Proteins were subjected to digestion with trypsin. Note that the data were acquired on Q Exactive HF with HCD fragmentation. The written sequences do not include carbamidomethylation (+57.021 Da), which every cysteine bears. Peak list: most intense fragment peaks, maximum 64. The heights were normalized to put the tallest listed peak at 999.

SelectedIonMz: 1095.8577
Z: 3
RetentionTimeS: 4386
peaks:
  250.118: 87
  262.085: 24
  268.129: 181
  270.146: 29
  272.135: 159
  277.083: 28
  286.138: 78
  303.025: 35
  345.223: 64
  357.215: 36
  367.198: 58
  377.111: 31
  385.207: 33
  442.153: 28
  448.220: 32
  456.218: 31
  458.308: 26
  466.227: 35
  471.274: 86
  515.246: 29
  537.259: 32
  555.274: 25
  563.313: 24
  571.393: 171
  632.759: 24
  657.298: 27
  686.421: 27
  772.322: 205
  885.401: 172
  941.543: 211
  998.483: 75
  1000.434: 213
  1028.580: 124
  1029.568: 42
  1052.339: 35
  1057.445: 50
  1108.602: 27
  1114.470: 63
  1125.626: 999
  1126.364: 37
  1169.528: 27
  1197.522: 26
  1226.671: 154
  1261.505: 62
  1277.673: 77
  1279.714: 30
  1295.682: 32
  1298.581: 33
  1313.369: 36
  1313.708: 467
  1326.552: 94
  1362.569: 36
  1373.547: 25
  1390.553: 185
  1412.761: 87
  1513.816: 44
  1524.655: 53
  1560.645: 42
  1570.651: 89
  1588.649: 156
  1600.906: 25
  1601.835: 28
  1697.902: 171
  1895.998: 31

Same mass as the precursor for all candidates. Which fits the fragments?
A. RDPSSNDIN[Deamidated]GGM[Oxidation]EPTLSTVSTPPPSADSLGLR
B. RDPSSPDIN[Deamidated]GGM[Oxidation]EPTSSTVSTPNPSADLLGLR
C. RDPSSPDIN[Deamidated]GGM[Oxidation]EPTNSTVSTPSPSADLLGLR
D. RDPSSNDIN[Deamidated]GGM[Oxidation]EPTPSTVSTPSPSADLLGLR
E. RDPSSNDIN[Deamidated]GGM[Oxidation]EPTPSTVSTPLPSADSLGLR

Answer: D
Matched b and y ions by option: 15 for A, 9 for B, 16 for C, 26 for D and 22 for E.

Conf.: secure, 99%
Matched peaks: y11 at 1125.626, y13 at 1313.708, b9 at 1000.434, y9 at 941.543, b7 at 772.322, b13 at 1390.553, b8 at 885.401, y5 at 571.393, y17 at 1697.902, b2 at 272.135, b15 at 1588.649, y12 at 1226.671, y10 at 1028.580, b13-CH4SO at 1326.552, b15-H2O at 1570.651, y14 at 1412.761, y9²⁺ at 471.274, int(IN[Deamidated]G) at 286.138, y3 at 345.223, b11 at 1114.470, b12 at 1261.505, b15-CH4SO at 1524.655, b10 at 1057.445, y15 at 1513.816, int(PSTV) at 385.207, y13-H2O at 1295.682, y19 at 1895.998, b4 at 456.218, int(N[Deamidated]GGM[Oxidation]) at 377.111, int(M[Oxidation]E) at 277.083, b6 at 657.298, y6 at 686.421, y11-NH3 at 1108.602, y4 at 458.308, int(GGM[Oxidation]) at 262.085, y11²⁺ at 563.313